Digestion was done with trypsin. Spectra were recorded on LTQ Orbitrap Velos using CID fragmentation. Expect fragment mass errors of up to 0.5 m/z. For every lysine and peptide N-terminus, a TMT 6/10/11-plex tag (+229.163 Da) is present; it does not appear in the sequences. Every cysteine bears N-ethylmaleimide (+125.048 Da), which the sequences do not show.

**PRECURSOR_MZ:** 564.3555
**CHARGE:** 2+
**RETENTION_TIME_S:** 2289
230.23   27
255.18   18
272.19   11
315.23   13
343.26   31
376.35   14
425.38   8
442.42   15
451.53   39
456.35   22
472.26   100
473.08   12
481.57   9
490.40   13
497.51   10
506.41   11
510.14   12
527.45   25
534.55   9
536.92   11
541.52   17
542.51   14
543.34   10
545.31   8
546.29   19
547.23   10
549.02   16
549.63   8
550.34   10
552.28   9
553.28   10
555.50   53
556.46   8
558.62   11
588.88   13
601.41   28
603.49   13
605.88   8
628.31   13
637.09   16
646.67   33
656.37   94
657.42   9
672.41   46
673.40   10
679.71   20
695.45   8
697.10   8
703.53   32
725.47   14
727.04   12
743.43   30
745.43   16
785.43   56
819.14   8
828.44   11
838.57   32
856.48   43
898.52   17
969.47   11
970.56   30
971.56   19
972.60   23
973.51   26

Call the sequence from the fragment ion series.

The neutral mass is 1126.696 Da for the 2+ precursor at m/z 564.3555.

y-ion ladder, read starting at the C-terminus, from H2O plus a proton (19.018):
y2 272.19: +253.17 = a gap that could be P + R
y4 472.26: +200.07 = a gap that could be A + E, or L/I + S, or T + V
y5 601.41: +129.15 = E
y6 672.41: +71.00 = A
y7 785.43: +113.02 = L/I
Remainder from the last y ion to MH+: 342.27 = L/I with the terminal +229.16

b ions, from the N-terminus, starting at a proton (1.007):
b1 343.26: +342.25 = L/I with the terminal +229.16
b2 456.35: +113.09 = L/I
b3 527.45: +71.10 = A
b4 656.37: +128.92 = E
b5 743.43: +87.06 = S
b6 856.48: +113.05 = L/I
Last b -> MH+ - H2O (whole peptide): 253.21 = a gap that could be P + R

These singly charged ions give only part of the sequence: LLAESL(253.17 Da). L = Leu or Ile.

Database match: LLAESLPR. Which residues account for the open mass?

PR accounts for the 253.17 gap (calc. 253.154).
Peptide mass: 1126.691 Da (calculated).

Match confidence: near certain
Identified fragments:
y2	272.19
y4	472.26
y5	601.41
y6	672.41
y7	785.43
b1	343.26
b2	456.35
b3	527.45
b4	656.37
b5	743.43
b6	856.48
y2-NH3	255.18
b5-H2O	725.47
a1	315.23
precursor-H2O++	555.50
y4 13C	473.08
b4 13C	657.42
y6 13C	673.40